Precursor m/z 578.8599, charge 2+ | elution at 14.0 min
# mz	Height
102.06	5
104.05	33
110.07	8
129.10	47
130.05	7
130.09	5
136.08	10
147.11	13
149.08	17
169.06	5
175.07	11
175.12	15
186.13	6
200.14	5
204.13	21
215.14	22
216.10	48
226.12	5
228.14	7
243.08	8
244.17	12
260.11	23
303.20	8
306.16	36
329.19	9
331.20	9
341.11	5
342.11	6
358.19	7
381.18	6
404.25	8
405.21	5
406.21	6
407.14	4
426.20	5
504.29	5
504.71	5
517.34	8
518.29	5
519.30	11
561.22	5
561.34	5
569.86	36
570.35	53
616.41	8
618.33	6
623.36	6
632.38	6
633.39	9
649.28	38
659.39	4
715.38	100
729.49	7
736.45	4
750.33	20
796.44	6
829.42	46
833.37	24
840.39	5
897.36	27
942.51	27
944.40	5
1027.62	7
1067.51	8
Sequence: QGNKLVLTVGK
Estimated confidence: almost certain, 99%
Other possibilities: n/a
PTMs: none; Molecular formula: C51H93N15O15; Theoretical neutral mass: 1155.6976 Da; Precursor error: +6.6 ppm; Share of listed intensity explained: 25%; Bonds covered: 7 of 10; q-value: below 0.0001; Protein's organism: Acididesulfobacillus acetoxydans; Measured neutral mass: 1155.705 Da; Order not fixed by the main ion series: Q1-K4
Peaks accounted for: y1 (147.11); y2 (204.13); y3 (303.20); y4 (404.25); y5 (517.34); y6 (616.41); y7 (729.49); y1-H2O (129.10); y1-NH3 (130.09); y2-H2O (186.13); b2-NH3 (169.06); b6-NH3 (623.36); b7-NH3 (736.45); prec-H2O^2 (569.86); prec-NH3^2 (570.35)
Another precursor seems to contribute: MQM(ox)TPMDMR (2+, m/z 578.74): y1 (175.12); b2 (260.11); y2 (306.16); b3 (407.14); y5 (649.28); y6 (750.33); y7 (897.36)

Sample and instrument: Taxon: Acididesulfobacillus acetoxydans. Conditions of this sample: strain: DSM 29876; material: cells; medium: anoxic basal medium with glycerol and yeast extract; time: mid-exponential phase; treatment: nitrate as electron acceptor (20 mM nitrate). Peptides were produced with trypsin as the protease. The measurements used Orbitrap Exploris 480 as the mass spectrometer and HCD for fragmentation.